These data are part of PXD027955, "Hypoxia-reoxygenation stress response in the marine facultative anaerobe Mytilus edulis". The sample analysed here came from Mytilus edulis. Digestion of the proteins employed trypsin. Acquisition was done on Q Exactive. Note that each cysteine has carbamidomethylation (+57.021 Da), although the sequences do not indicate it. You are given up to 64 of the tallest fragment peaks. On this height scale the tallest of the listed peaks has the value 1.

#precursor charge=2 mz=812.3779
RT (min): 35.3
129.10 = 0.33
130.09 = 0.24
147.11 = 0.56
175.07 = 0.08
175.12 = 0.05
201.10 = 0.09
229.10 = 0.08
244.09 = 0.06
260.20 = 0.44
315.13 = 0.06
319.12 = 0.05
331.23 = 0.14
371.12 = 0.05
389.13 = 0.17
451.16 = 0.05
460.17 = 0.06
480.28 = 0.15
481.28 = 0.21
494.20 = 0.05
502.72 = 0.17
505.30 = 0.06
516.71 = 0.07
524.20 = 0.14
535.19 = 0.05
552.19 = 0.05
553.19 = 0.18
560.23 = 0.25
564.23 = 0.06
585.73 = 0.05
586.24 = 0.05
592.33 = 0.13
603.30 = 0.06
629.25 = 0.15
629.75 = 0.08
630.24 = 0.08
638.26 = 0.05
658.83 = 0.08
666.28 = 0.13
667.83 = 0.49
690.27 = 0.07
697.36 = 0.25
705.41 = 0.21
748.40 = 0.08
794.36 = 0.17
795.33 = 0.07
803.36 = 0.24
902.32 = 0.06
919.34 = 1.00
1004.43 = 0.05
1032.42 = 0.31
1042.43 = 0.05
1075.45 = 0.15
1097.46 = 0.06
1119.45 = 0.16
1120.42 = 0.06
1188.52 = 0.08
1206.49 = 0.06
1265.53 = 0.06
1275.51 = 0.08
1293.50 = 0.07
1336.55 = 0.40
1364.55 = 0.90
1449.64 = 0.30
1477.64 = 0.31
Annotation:
y(1) +K	147.11
y(2) +I	260.20
y(3) +A	331.23
y(5) +SS	505.30
y(6) +S	592.33
y(7) +I	705.41
y(11)++	603.30
y(12)++ +E	667.83
b(2) +SS	175.07
b(6)	690.27
b(8) +ND	919.34
b(8)++	460.17
b(9) +I	1032.42
b(9)++	516.71
b(10) +S	1119.45
b(10)++	560.23
b(11) +S	1206.49
b(12) +S	1293.50
b(13) +A	1364.55
b(14) +I	1477.64
y(1)-H2O	129.10
y(1)-NH3	130.09
y(12)-H2O++	658.83
b(8)-NH3	902.32
b(8)-H2O++	451.16
b(12)-H2O	1275.51
b(12)-H2O++	638.26
a(9)	1004.43
a(13)	1336.55
a(14)	1449.64
precursor-H2O++	803.36
Peptide candidates:
1. SSDERDNDISSSAIK, probability 99%
PTMs: none | Formula: C63H106N20O30 | Monoisotopic mass: 1622.7384 Da | Precursor mass error: +1.8 ppm | Share of listed intensity explained: 69% | Backbone bonds with an ion: 11 of 14 | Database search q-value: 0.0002 | Protein: Phosphoinositide phospholipase C (MEDL_50967, A0A8S3U4V6) | Taxon: Mytilus edulis | Neutral mass: 1622.741 Da | Order not fixed by the main ion series: R5-D6, N7-D8